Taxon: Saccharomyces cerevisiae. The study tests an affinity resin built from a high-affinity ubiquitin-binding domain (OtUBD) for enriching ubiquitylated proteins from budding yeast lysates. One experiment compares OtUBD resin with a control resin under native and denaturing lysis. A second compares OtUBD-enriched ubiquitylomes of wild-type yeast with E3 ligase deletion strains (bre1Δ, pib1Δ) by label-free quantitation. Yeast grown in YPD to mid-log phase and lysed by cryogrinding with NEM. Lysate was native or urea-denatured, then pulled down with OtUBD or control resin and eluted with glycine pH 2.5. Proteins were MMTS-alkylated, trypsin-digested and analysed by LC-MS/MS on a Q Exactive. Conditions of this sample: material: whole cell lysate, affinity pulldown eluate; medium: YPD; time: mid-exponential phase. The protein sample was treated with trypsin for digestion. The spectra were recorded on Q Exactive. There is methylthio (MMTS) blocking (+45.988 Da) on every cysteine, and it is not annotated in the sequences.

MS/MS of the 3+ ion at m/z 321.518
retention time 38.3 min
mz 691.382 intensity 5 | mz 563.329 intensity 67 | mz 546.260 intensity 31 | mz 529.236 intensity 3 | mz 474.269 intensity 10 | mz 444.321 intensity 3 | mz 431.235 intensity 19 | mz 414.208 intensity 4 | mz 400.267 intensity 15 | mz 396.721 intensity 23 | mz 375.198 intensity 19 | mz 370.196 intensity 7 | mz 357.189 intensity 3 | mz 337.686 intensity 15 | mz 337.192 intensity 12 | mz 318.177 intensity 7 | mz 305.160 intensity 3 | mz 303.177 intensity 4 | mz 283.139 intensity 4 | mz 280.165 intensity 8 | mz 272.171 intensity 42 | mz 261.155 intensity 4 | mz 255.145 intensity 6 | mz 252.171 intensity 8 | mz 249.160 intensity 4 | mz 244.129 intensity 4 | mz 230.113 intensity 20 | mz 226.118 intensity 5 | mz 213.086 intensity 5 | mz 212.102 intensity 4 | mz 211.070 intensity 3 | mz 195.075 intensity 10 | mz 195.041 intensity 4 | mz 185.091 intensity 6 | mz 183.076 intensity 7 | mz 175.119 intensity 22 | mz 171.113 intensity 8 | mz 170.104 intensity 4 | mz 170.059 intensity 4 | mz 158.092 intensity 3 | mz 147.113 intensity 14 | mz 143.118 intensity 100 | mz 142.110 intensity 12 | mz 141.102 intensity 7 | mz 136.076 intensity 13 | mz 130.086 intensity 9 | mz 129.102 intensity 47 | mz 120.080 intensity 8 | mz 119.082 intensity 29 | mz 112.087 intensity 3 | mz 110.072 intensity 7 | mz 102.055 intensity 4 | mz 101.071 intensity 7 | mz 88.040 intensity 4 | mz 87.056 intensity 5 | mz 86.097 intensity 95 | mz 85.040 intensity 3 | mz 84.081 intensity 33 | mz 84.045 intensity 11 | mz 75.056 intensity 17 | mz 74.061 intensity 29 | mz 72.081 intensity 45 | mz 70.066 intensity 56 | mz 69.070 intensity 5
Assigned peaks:
* 175.119 = y1
* 272.171 = y2
* 400.267 = y3
* 563.329 = y4
* 396.721 = y6++
* 171.113 = b2
* 691.382 = b6
* 158.092 = y1-NH3
* 255.145 = y2-NH3
* 546.260 = b5-NH3
* 143.118 = a2
* 212.102 = internal TQ-H2O
* 230.113 = internal TQ
* 70.066 = immonium P
* 74.061 = immonium T
* 84.045 = immonium Q-NH3
* 84.081 = immonium K-NH3
* 86.097 = immonium L/I
* 101.071 = immonium Q
* 112.087 = immonium R-NH3
* 136.076 = immonium Y
Proposed sequence: GITQYKPR
Estimated probability: 0.99
Other candidates: none close
Modified residues: none
Calculated mass: 961.5345 Da
Bonds covered: 5 of 7
Protein match: 5'-3' exoribonuclease 2 (RAT1, Q02792)
Neutral mass: 961.532 Da
Order not shown by the fragments: G1-I2, T3-Q4